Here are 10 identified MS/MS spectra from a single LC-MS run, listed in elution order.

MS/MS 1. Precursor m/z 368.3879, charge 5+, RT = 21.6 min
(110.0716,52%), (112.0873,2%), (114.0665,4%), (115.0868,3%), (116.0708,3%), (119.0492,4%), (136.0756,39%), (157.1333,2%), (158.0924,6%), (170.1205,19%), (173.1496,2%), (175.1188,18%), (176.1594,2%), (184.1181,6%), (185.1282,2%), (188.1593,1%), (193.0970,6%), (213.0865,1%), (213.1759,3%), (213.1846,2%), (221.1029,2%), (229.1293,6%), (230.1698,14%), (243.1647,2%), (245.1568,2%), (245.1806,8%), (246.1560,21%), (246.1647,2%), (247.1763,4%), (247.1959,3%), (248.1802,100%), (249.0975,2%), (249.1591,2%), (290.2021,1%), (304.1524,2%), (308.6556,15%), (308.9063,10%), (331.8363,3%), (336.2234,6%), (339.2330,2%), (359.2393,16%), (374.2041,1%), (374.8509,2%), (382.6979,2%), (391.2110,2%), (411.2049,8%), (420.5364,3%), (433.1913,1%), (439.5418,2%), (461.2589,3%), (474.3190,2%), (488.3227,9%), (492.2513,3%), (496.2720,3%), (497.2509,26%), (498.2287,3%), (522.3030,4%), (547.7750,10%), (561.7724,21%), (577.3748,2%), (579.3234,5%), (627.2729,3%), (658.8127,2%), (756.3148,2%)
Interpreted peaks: {"y1": 175.1188, "y2": 246.1560, "y3": 359.2393, "y4": 522.3030, "y5": 579.3234, "b1^2+": 184.1181, "b2": 496.2720, "b4^2+": 391.2110, "b6^2+": 497.2509, "b6^3+": 331.8363, "b7^2+": 561.7724, "b7^3+": 374.8509, "b8^3+": 420.5364, "b9^2+": 658.8127, "b9^3+": 439.5418, "y1-NH3": 158.0924, "y2-NH3": 229.1293, "b3-H2O^2+": 304.1524, "b4-NH3^2+": 382.6979, "a1": 339.2330, "IA-CO internal": 157.1333, "IA internal": 185.1282, "PD internal": 213.0865, "ERPD internal": 498.2287, "immonium H": 110.0716, "immonium R-NH3": 112.0873, "immonium Y": 136.0756, "tag ion": 230.1698}
Candidate sequences: {"(tmt)-HEERPDEHGYIAR": "99%"}

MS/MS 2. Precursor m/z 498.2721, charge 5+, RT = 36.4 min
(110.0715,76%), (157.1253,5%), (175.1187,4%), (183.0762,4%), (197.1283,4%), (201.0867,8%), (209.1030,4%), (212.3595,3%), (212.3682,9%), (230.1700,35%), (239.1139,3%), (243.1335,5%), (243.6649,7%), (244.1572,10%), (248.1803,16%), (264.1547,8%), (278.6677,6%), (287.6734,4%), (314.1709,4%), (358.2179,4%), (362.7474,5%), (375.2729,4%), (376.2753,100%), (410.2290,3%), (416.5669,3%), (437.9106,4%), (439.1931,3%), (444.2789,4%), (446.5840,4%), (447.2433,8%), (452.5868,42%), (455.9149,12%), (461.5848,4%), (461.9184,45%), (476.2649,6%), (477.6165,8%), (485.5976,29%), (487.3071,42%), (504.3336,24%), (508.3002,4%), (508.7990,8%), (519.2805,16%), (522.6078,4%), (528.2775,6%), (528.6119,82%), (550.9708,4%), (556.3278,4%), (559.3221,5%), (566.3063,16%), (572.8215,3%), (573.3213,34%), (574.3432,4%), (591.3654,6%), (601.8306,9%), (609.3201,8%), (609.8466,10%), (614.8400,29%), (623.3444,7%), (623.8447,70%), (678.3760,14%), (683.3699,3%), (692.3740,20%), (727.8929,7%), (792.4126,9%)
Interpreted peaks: {"y1": 376.2753, "y2": 504.3336, "y3": 591.3654, "b2^2+": 362.7474, "b3^2+": 444.2789, "b4^2+": 508.7990, "b5^2+": 573.3213, "b6^2+": 623.8447, "b7^2+": 692.3740, "b7^3+": 461.9184, "b8^2+": 727.8929, "b8^3+": 485.5976, "b9^2+": 792.4126, "b9^3+": 528.6119, "b10^3+": 566.3063, "b11^3+": 609.3201, "y2-NH3": 487.3071, "y2-NH3^2+": 244.1572, "y3-NH3": 574.3432, "y3-NH3^2+": 287.6734, "b6-H2O^2+": 614.8400, "b7-H2O^2+": 683.3699, "AE-H2O internal": 183.0762, "AE internal": 201.0867, "HA internal": 209.1030, "TH internal": 239.1139, "EL internal": 243.1335, "AEL internal": 314.1709, "ETHA internal": 439.1931, "immonium H": 110.0715, "tag ion": 230.1700}
Candidate sequences: {"(tmt)-HK(tmt)YEETHAELEASQK(tmt)": "99%"}

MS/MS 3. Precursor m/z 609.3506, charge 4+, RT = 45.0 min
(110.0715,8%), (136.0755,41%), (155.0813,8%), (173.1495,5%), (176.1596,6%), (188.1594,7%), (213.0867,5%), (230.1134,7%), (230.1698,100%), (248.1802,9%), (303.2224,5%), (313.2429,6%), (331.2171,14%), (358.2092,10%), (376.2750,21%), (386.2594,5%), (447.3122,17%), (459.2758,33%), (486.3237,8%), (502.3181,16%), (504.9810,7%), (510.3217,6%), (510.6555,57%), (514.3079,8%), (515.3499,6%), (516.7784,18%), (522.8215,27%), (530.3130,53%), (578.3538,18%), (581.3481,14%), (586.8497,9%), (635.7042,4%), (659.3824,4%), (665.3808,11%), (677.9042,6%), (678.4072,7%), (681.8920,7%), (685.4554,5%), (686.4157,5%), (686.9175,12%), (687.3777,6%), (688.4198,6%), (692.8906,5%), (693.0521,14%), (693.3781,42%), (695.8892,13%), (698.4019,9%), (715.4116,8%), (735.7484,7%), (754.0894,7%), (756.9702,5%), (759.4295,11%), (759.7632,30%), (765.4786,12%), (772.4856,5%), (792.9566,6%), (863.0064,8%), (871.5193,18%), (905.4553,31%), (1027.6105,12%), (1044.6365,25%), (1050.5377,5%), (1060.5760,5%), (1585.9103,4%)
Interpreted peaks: {"y1": 376.2750, "y8": 1044.6365, "y8^2+": 522.8215, "y10^2+": 765.4786, "y10^3+": 510.6555, "y12^2+": 871.5193, "y12^3+": 581.3481, "y13^3+": 635.7042, "y14^3+": 659.3824, "b1": 331.2171, "b2": 459.2758, "b3": 530.3130, "b4": 693.3781, "b6": 905.4553, "b8^2+": 695.8892, "y2-NH3": 515.3499, "y4-NH3": 685.4554, "y5-NH3": 772.4856, "y5-H2O^2+": 386.2594, "y8-NH3": 1027.6105, "y8-NH3^2+": 514.3079, "y10-NH3^2+": 756.9702, "y12-NH3^2+": 863.0064, "b8-NH3^2+": 687.3777, "a1": 303.2224, "a3": 502.3181, "a4": 665.3808, "PG internal": 155.0813, "PD internal": 213.0867, "QK(tmt) internal": 486.3237, "PDQK(tmt) internal": 698.4019, "immonium Y": 136.0755, "tag ion": 230.1698}
Candidate sequences: {"(tmt)-TQAYPDQK(tmt)PGTSGLRK(tmt)": "90%"}

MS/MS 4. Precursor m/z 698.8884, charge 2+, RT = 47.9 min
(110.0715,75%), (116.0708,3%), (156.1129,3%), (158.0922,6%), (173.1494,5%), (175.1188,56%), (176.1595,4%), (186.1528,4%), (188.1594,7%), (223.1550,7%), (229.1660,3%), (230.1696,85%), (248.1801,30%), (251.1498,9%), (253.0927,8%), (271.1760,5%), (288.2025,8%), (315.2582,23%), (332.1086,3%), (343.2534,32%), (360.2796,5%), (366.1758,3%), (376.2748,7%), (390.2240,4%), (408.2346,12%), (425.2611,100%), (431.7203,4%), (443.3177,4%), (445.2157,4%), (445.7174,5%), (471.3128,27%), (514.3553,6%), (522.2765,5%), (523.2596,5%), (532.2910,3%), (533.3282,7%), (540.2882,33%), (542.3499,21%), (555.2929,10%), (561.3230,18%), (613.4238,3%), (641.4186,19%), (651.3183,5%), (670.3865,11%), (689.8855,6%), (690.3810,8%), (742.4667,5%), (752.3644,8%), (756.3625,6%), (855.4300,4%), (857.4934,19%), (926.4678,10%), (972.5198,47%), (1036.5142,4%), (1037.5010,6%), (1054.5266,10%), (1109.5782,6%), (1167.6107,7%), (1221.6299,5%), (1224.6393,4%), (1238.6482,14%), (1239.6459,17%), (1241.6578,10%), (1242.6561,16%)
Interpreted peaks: {"y1": 175.1188, "y2": 288.2025, "y3": 425.2611, "y4": 540.2882, "y6": 756.3625, "y7": 855.4300, "y8": 926.4678, "y9": 1054.5266, "b1": 343.2534, "b2": 471.3128, "b3": 542.3499, "b4": 641.4186, "b5": 742.4667, "b6": 857.4934, "b7": 972.5198, "b8": 1109.5782, "b8^2+": 555.2929, "y1-NH3": 158.0922, "y2-NH3": 271.1760, "y3-NH3": 408.2346, "y4-H2O": 522.2765, "y4-NH3": 523.2596, "y9-H2O": 1036.5142, "y9-NH3": 1037.5010, "a1": 315.2582, "a2": 443.3177, "a3": 514.3553, "a4": 613.4238, "precursor-H2O^2+": 689.8855, "precursor-NH3^2+": 690.3810, "HI-CO internal": 223.1550, "HI internal": 251.1498, "DH internal": 253.0927, "TDD internal": 332.1086, "DHI internal": 366.1758, "immonium H": 110.0715, "tag ion": 230.1696}
Candidate sequences: {"(tmt)-LQAVTDDHIR": "99%"}

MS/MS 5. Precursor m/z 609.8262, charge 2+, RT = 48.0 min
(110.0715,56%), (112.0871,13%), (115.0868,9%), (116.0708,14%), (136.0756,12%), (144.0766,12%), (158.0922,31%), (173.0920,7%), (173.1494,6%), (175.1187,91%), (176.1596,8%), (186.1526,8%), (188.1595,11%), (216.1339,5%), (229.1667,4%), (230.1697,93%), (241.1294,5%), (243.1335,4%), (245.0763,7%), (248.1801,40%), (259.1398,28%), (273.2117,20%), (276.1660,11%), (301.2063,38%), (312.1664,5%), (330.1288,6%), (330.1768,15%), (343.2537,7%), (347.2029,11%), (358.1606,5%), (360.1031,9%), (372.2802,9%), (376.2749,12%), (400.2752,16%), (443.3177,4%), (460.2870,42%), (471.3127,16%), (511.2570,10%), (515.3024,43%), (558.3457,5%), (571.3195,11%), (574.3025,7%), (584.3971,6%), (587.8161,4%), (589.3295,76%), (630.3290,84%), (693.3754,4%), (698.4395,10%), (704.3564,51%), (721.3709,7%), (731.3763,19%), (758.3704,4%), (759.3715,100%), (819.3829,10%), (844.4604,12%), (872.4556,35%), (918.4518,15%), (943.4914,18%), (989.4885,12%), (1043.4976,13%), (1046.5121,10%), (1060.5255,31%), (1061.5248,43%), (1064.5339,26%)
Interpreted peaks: {"y1": 175.1187, "y2": 276.1660, "y3": 347.2029, "y4": 460.2870, "y5": 589.3295, "y6": 704.3564, "y7": 819.3829, "y8": 918.4518, "b1": 301.2063, "b2": 400.2752, "b3": 515.3024, "b4": 630.3290, "b5": 759.3715, "b6": 872.4556, "b7": 943.4914, "y1-NH3": 158.0922, "y2-NH3": 259.1398, "y3-NH3": 330.1768, "y5-H2O": 571.3195, "a1": 273.2117, "a2": 372.2802, "a5": 731.3763, "a6": 844.4604, "AT internal": 173.0920, "EL internal": 243.1335, "DE internal": 245.0763, "VDD internal": 330.1288, "DEL internal": 358.1606, "DDE internal": 360.1031, "immonium R-NH3": 112.0871, "tag ion": 230.1697}
Candidate sequences: {"(tmt)-AVDDELATR": "99%"}

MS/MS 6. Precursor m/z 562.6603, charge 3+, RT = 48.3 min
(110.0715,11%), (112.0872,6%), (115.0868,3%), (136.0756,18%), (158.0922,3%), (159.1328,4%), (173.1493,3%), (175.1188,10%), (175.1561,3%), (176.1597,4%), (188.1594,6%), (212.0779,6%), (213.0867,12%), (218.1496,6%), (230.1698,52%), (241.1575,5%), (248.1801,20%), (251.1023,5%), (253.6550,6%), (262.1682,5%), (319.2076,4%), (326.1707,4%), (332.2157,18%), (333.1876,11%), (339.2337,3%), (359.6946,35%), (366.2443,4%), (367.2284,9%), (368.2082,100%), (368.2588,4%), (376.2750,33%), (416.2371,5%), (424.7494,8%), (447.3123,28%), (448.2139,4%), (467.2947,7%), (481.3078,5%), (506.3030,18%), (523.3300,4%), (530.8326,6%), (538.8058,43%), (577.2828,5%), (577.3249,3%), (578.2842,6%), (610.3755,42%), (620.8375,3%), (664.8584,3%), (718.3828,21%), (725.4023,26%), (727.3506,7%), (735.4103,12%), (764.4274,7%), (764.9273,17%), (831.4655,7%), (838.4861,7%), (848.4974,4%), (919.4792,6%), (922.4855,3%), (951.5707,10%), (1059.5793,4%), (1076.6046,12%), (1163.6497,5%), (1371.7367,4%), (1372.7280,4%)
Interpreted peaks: {"y1": 376.2750, "y2": 447.3123, "y3": 610.3755, "y4": 725.4023, "y5": 838.4861, "y6": 951.5707, "y8": 1163.6497, "b1": 367.2284, "b2": 523.3300, "b2^2+": 262.1682, "b4": 735.4103, "b4^2+": 368.2082, "b5": 848.4974, "b5^2+": 424.7494, "b7": 1076.6046, "b7^2+": 538.8058, "b2-NH3": 506.3030, "b2-NH3^2+": 253.6550, "b4-NH3": 718.3828, "b4-NH3^2+": 359.6946, "b5-NH3": 831.4655, "b5-NH3^2+": 416.2371, "b7-NH3": 1059.5793, "a1": 339.2337, "PD internal": 213.0867, "PDL internal": 326.1707, "immonium H": 110.0715, "immonium R-NH3": 112.0872, "immonium Y": 136.0756, "tag ion": 230.1698}
Candidate sequences: {"(tmt)-HRPDLIDYAK(tmt)": "99%"}

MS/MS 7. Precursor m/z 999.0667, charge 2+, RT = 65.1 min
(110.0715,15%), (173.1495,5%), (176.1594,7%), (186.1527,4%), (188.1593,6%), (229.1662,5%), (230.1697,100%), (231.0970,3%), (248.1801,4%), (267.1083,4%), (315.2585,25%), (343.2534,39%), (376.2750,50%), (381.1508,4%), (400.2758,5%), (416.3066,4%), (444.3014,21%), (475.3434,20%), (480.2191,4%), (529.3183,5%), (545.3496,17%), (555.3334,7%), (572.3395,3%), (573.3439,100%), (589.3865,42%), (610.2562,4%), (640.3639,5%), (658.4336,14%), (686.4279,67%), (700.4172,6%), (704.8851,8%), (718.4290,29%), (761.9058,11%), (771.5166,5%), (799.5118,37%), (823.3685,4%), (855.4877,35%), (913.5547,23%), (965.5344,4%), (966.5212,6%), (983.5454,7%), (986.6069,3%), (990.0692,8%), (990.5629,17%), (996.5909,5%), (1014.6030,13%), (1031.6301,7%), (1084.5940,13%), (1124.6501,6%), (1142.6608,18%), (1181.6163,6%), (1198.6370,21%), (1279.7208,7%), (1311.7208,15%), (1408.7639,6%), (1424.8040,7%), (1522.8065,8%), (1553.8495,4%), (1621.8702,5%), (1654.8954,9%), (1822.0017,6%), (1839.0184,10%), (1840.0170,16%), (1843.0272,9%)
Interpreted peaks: {"y1": 376.2750, "y2": 475.3434, "y3": 589.3865, "y4": 718.4290, "y5": 855.4877, "y6": 983.5454, "y7": 1084.5940, "y8": 1198.6370, "y9": 1311.7208, "y10": 1424.8040, "y11": 1553.8495, "y12": 1654.8954, "b1": 343.2534, "b2": 444.3014, "b3": 573.3439, "b4": 686.4279, "b5": 799.5118, "b6": 913.5547, "b7": 1014.6030, "b8": 1142.6608, "b9": 1279.7208, "b9^2+": 640.3639, "b10": 1408.7639, "b10^2+": 704.8851, "b11": 1522.8065, "b11^2+": 761.9058, "b12": 1621.8702, "y4-H2O": 700.4172, "y6-H2O": 965.5344, "y6-NH3": 966.5212, "y8-NH3": 1181.6163, "b3-H2O": 555.3334, "b7-H2O": 996.5909, "b8-H2O": 1124.6501, "a1": 315.2585, "a2": 416.3066, "a3": 545.3496, "a4": 658.4336, "a5": 771.5166, "a7": 986.6069, "precursor-H2O^2+": 990.0692, "precursor-NH3^2+": 990.5629, "TE internal": 231.0970, "HE internal": 267.1083, "HEN internal": 381.1508, "HENV internal": 480.2191, "immonium H": 110.0715, "tag ion": 230.1697}
Candidate sequences: {"(tmt)-LTEIINTQHENVK(tmt)": "99%"}

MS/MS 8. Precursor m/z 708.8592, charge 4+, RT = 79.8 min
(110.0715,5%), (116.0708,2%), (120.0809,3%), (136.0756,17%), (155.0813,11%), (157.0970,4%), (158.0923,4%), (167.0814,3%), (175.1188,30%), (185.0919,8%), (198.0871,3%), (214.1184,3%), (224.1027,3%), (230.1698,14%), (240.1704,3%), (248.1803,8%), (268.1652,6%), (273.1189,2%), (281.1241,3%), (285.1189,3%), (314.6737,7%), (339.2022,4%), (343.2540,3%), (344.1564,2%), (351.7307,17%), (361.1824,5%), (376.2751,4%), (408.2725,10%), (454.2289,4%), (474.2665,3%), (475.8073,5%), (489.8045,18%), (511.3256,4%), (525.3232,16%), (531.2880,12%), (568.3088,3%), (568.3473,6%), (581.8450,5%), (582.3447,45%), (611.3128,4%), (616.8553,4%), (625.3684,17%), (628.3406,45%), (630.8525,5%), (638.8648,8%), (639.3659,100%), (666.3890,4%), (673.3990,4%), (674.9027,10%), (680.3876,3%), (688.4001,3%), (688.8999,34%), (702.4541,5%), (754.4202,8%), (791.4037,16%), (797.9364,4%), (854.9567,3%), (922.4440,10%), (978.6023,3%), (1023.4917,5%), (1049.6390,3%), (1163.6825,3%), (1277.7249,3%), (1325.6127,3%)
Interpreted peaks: {"y1": 175.1188, "y3": 361.1824, "y4": 474.2665, "y5": 531.2880, "y6": 628.3406, "y6^2+": 314.6737, "y7": 791.4037, "y8": 922.4440, "y9": 1023.4917, "y13": 1325.6127, "b2": 702.4541, "b2^2+": 351.7307, "b3^2+": 408.2725, "b4": 978.6023, "b4^2+": 489.8045, "b5": 1049.6390, "b5^2+": 525.3232, "b6": 1163.6825, "b6^2+": 582.3447, "b7": 1277.7249, "b7^2+": 639.3659, "b8^2+": 688.8999, "b9^2+": 754.4202, "b10^2+": 797.9364, "b12^2+": 854.9567, "y1-NH3": 158.0923, "y2-NH3": 273.1189, "y3-NH3": 344.1564, "y6-NH3": 611.3128, "b7-NH3^2+": 630.8525, "b8-NH3^2+": 680.3876, "PG internal": 155.0813, "NV internal": 214.1184, "PGI internal": 268.1652, "PGIA internal": 339.2022, "PGIAD internal": 454.2289, "immonium Y": 136.0756, "tag ion": 230.1698}
Candidate sequences: {"(tmt)-K(tmt)DLYANNVMSGGTTMYPGIADR": "99%"}

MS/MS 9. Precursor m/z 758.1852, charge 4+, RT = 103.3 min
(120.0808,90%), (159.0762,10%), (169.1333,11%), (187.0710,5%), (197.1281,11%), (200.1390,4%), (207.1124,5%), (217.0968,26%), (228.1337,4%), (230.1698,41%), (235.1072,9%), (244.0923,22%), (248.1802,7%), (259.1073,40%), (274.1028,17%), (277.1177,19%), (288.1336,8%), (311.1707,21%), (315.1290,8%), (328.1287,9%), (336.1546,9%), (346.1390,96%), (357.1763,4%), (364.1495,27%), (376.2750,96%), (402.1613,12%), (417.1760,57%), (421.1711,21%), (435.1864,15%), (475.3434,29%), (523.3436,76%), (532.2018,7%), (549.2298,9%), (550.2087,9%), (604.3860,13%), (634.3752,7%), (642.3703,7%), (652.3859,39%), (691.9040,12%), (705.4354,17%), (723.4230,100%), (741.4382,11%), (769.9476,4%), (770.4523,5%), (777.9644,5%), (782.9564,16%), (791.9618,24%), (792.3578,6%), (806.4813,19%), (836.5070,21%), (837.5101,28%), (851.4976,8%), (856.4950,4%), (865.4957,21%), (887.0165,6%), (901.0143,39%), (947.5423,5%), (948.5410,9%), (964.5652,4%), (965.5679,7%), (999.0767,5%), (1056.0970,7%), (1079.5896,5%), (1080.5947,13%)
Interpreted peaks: {"y1": 376.2750, "y2": 475.3434, "y3": 604.3860, "y4": 705.4354, "y5": 806.4813, "b10^2+": 642.3703, "b11^2+": 691.9040, "b12^2+": 741.4382, "b13^2+": 791.9618, "b14^2+": 865.4957, "b15^2+": 901.0143, "b17^2+": 999.0767, "b18^2+": 1056.0970, "b13-H2O^2+": 782.9564, "b14-H2O^2+": 856.4950, "PVN internal": 311.1707, "immonium F": 120.0808, "tag ion": 230.1698}
Candidate sequences: {"(tmt)-VETGILRPGMVVTFAPVNITTEVK(tmt)": "99%"}

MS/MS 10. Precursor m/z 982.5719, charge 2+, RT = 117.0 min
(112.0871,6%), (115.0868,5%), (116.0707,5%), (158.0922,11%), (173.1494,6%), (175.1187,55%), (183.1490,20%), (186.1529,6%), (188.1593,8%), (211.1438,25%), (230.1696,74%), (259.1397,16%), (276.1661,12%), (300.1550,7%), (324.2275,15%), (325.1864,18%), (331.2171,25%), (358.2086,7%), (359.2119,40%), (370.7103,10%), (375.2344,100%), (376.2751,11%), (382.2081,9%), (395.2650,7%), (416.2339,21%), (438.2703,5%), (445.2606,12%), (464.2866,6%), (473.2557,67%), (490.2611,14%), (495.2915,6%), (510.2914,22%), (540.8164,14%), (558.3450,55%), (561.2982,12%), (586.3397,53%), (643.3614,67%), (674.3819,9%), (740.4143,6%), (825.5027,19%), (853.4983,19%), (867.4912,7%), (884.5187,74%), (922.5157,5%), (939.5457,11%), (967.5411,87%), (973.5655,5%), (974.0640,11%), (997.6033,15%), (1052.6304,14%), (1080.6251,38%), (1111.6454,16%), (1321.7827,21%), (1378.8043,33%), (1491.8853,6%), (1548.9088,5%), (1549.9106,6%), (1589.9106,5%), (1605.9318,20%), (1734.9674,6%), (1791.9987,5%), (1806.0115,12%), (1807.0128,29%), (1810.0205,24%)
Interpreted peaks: {"y1": 175.1187, "y2": 276.1661, "y3": 375.2344, "y4": 490.2611, "y5": 561.2982, "y6": 674.3819, "y8": 884.5187, "y9": 997.6033, "y10": 1111.6454, "y12": 1321.7827, "y13": 1378.8043, "y14": 1491.8853, "y15": 1548.9088, "y16": 1605.9318, "b1": 359.2119, "b2": 416.2339, "b3": 473.2557, "b4": 586.3397, "b5": 643.3614, "b6": 740.4143, "b7": 853.4983, "b8": 967.5411, "b9": 1080.6251, "b14": 1589.9106, "y1-NH3": 158.0922, "y2-NH3": 259.1397, "y3-NH3": 358.2086, "y8-NH3": 867.4912, "a1": 331.2171, "a3": 445.2606, "a4": 558.3450, "a7": 825.5027, "a8": 939.5457, "a9": 1052.6304, "precursor-H2O^2+": 973.5655, "precursor-NH3^2+": 974.0640, "PL-CO internal": 183.1490, "PL internal": 211.1438, "LAD internal": 300.1550, "IPL internal": 324.2275, "PLN internal": 325.1864, "GPLN internal": 382.2081, "PLLA internal": 395.2650, "PLNI internal": 438.2703, "PLLAD internal": 510.2914, "immonium R-NH3": 112.0871, "tag ion": 230.1696, "y15 isotope": 1549.9106}
Candidate sequences: {"(tmt)-EGGLGPLNIPLLADVTR": "99%"}

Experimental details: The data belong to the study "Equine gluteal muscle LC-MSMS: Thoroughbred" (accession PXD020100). Sample species: Equus caballus. The sample: strain: Thoroughbred; material: gluteus medius muscle; mixed groups: 5 RER-susceptible and 5 control horses in one TMT11 multiplex. Proteins were subjected to digestion with trypsin. Instrument: Q Exactive HF.